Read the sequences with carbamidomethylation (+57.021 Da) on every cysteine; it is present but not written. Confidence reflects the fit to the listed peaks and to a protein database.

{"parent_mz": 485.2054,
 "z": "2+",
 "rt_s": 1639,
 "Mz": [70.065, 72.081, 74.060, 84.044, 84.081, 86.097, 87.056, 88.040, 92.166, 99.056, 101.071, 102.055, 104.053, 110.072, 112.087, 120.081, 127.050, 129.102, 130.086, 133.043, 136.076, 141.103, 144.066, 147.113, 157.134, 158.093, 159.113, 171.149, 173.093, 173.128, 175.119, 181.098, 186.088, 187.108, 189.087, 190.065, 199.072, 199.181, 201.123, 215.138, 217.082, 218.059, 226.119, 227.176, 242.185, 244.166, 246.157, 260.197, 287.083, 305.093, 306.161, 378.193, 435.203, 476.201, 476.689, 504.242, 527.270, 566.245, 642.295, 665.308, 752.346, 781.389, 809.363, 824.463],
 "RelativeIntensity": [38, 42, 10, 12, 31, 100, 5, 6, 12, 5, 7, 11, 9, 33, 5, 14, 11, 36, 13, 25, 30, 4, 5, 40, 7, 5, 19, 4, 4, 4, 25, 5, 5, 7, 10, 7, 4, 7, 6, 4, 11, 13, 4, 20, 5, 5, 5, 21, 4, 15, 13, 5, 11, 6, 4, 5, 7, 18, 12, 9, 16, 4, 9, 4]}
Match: CGSVMEMR
How sure: 99%
Runners-up: n/a
Elemental formula: C36H64N12O13S3
Intensity explained: 30%
Backbone bonds with an ion: 7 of 7
Neutral mass: 968.396 Da
Fragment ions:
immonium V 72.081
a1 133.043
y1 175.119
y4 566.245
y6 752.346
b3 305.093
b2 218.059
y2 306.161
immonium E-H2O 84.044
y3 435.203
immonium E 102.055
y7 809.363
y5 665.308
immonium M 104.053
a2 190.065
precursor-H2O++ 476.201
immonium R-NH3 112.087
y1-NH3 158.093
precursor-NH3++ 476.689
b3-H2O 287.083

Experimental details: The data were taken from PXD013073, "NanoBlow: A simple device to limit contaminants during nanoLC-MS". Source organism: Mus musculus. The protein sample was treated with trypsin for digestion. Recorded with HCD fragmentation (instrument: Q Exactive).